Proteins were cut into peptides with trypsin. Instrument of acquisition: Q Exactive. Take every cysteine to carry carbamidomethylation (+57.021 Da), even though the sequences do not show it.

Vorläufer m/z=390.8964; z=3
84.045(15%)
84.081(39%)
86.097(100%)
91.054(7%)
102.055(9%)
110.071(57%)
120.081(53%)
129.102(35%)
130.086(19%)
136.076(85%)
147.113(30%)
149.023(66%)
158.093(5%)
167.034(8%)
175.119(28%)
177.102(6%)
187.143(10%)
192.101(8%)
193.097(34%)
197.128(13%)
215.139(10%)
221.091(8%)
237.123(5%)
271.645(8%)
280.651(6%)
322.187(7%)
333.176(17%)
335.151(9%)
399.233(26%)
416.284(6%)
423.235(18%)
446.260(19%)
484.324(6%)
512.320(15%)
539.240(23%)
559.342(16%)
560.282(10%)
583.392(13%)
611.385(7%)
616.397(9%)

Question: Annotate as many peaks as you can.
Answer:
ion	m/z
y1	175.119
y2	322.187
y3	423.235
y4²⁺	280.651
b3	399.233
b4	512.320
b5	611.385
y1-NH3	158.093
y4-H2O²⁺	271.645
a4	484.324
a5	583.392
Imm-E-H2O	84.045
Imm-L/I	86.097
Imm-E	102.055
Imm-H	110.071
Imm-F	120.081

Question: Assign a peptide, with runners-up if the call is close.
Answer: RLEIVHTFR
Certainty: very strong, 99%
Other candidates: n/a